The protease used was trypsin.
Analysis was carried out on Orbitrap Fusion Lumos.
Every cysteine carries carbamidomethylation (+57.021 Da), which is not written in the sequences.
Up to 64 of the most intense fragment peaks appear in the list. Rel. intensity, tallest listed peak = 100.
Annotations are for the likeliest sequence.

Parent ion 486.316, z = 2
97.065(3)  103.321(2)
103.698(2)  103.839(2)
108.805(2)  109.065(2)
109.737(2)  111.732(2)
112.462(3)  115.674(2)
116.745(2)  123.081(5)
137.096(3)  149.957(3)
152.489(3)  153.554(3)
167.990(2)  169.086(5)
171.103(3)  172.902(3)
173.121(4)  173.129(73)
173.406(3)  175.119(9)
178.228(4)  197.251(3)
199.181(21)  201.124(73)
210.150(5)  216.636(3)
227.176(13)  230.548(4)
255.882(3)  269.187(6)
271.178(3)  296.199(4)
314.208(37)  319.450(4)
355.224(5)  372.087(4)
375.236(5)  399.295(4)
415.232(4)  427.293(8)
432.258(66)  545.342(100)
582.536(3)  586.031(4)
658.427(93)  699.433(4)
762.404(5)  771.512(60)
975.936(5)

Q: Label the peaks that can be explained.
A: 175.119 = y1, 375.236 = y3, 432.258 = y4, 545.342 = y5, 658.427 = y6, 771.512 = y7, 201.124 = b2, 314.208 = b3, 427.293 = b4, 271.178 = y2-NH3, 415.232 = y4-NH3, 296.199 = b3-H2O, 173.129 = a2, 399.295 = a4, 199.181 = LI-CO internal, 227.176 = LI internal

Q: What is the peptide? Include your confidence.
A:
1. SLILLGSLR (99%)

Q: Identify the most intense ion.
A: m/z 545.342 represents y5, namely the last 5 residues (LGSLR), charge 1+.

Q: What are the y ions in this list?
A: y1, y3, y4, y5, y6 and y7.

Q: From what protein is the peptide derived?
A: Exportin-7, putative (PBANKA_0811300, A0A509AKR9), residues 287 to 295.

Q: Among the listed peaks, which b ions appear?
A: b2, b3 and b4.